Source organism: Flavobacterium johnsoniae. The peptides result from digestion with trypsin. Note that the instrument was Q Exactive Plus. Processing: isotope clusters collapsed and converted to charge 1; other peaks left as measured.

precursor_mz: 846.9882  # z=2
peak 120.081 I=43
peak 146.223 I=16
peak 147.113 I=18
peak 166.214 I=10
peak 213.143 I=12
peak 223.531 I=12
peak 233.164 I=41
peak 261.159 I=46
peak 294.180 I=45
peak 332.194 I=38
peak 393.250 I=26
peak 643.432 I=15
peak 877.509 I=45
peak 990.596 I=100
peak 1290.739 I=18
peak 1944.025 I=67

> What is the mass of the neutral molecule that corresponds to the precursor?
Neutral mass = 2 × (m/z − 1.00728) = 1691.962 Da.

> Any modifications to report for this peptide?
None.

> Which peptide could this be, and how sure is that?
FLAASNVLTGNVIVFK
Assignment confidence: confident

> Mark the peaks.
120.081 [imm(F)], 147.113 [y1], 233.164 [a2], 261.159 [b2], 294.180 [y2], 332.194 [b3], 393.250 [y3], 877.509 [y8], 990.596 [y9], 1290.739 [y12]

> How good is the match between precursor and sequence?
Theoretical m/z = 846.9878, thus error = +0.5 ppm.

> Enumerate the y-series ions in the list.
y1, y2, y3, y8, y9 and y12.

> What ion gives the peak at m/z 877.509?
The ion y8 accounts for m/z 877.509: the last 8 residues (TGNVIVFK), charge 1+.

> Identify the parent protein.
6-phosphogluconolactonase (Fjoh_4700, A5FAR3), residues 331 to 346.